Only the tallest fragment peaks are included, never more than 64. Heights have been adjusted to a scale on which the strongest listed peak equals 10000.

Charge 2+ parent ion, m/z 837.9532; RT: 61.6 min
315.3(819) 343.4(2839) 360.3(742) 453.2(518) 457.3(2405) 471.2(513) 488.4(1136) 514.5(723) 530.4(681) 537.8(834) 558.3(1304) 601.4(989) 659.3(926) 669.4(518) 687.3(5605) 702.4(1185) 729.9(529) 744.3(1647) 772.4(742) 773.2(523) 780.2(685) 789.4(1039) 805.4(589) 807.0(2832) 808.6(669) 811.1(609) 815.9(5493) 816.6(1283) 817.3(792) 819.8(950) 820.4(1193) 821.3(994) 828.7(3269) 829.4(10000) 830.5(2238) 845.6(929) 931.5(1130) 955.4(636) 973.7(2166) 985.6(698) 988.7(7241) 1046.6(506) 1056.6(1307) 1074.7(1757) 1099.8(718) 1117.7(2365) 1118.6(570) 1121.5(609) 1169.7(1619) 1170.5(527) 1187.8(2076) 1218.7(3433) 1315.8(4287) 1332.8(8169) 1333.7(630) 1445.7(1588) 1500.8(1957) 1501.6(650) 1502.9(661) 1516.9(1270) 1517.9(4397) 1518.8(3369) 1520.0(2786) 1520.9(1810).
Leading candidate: (tmt)-LNTEGTQTIQGQR
Reliability: 0.99
Lower-ranked matches: none found
Chemical formula: C66[13C]4H120N21[15N]O25; Calculated mass: 1673.8900 Da; Cleavages seen: 11 of 12; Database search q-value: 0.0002; Taxon: Paratrimastix pyriformis; Stretches of unproven order: G11-Q12
Matched peaks:
y3 +GQR	360.3
y4 +Q	488.4
y5 +I	601.4
y6 +T	702.4
y7 +Q	830.5
y8 +T	931.5
y9 +G	988.7
y10 +E	1117.7
y11 +T	1218.7
y12 +N	1332.8
b1 +(tmt)-L	343.4
b2 +N	457.3
b3 +T	558.3
b4 +E	687.3
b6 +GT	845.6
b7 +Q	973.7
b8 +T	1074.7
b9 +I	1187.8
b10 +Q	1315.8
b12 +GQ	1500.8
y10-H2O	1099.8
b4-H2O	669.4
b8-H2O	1056.6
b9-H2O	1169.7
a1	315.3
a3	530.4
prec-H2O++	829.4
y10 isotope	1118.6
y12 isotope	1333.7
b12 isotope	1501.6

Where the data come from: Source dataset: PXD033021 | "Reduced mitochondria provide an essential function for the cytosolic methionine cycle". The origin of the sample is Paratrimastix pyriformis. Sample conditions: material: cells; tmt channels: differential centrifugation subcellular fractions (LOPIT). Cleaved with trypsin. Instrument: Orbitrap Fusion (fragmentation by CID). Expect fragment mass errors of up to 0.5 m/z.